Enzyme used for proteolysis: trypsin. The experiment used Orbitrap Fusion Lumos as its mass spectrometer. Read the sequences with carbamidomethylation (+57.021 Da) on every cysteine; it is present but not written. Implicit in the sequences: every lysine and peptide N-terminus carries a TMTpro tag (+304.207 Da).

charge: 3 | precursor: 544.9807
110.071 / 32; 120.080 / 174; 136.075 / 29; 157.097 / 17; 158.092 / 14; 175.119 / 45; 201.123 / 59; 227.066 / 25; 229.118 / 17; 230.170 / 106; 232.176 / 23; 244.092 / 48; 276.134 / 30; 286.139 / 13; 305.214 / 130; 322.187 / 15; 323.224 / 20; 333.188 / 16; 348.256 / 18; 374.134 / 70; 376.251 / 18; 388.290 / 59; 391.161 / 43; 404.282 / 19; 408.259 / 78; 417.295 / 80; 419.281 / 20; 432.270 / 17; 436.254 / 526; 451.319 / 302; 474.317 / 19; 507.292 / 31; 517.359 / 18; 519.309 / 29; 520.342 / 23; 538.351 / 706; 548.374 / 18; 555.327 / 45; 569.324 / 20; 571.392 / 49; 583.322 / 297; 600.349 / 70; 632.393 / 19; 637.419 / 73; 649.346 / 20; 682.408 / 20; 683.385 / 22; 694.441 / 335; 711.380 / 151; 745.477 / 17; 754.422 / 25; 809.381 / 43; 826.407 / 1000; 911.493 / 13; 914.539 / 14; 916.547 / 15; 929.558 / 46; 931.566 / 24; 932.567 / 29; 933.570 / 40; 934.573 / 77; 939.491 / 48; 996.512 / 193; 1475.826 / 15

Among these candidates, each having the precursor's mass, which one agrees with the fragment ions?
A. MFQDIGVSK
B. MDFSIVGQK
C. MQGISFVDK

Chosen: A (MFQDIGVSK). For the b and y ions, the match counts are 10 for A, 2 for B and 2 for C.

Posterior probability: 0.99
Fragment ions: 120.080: Imm-F | 157.097: internal GV | 201.123: internal DI-CO | 229.118: internal DI | 244.092: internal QD | 276.134: internal FQ | 286.139: internal DIG | 305.214: whole tag | 391.161: internal FQD | 408.259: a1 | 436.254: b1 | 451.319: y1 | 520.342: y2-H2O | 538.351: y2 | 555.327: a2 | 583.322: b2 | 637.419: y3 | 683.385: a3 | 694.441: y4 | 711.380: b3 | 809.381: b4-NH3 | 826.407: b4 | 911.493: a5 | 939.491: b5 | 996.512: b6